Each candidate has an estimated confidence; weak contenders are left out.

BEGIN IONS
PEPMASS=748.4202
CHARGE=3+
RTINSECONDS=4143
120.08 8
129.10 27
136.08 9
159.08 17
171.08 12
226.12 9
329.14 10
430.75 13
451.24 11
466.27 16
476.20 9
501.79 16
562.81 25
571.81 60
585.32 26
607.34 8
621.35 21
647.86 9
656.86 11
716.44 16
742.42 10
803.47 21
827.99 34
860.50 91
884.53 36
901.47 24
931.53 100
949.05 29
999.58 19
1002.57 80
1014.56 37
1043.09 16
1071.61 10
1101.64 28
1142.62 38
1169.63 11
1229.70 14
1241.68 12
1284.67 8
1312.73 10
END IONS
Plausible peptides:
- TGSTEIGRVIQVAAGSSNLKRV - 99%
Molecular formula: C94H167N31O32 | Calculated monoisotopic mass: 2242.2393 Da | Error: -0.3 ppm | Bonds covered: 14 of 21 | From protein: Aldehyde dehydrogenase, mitochondrial (ALDH2, P05091)
Labelled peaks: 159.08 (b2), 329.14 (b4-H2O), 430.75 (y8++), 451.24 (b9++), 466.27 (y9++), 476.20 (b5), 501.79 (y10++), 562.81 (b11-H2O++), 571.81 (b11++), 621.35 (b12++), 647.86 (b13-H2O++), 656.86 (b13++), 716.44 (y6), 742.42 (p-H2O+++), 803.47 (y7), 827.99 (y16++), 860.50 (y8), 884.53 (y17++), 901.47 (b9), 931.53 (y9), 949.05 (y18++), 999.58 (y19++), 1002.57 (y10), 1014.56 (b10), 1043.09 (y20++), 1071.61 (y21++), 1101.64 (y11), 1142.62 (b11), 1229.70 (y12), 1241.68 (b12), 1312.73 (b13)

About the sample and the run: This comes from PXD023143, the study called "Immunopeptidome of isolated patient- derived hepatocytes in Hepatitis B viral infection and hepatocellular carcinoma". The sample under study is from Homo sapiens. No digest: the peptides were measured without adding a protease. Instrument = Orbitrap Fusion Lumos; fragmentation = HCD.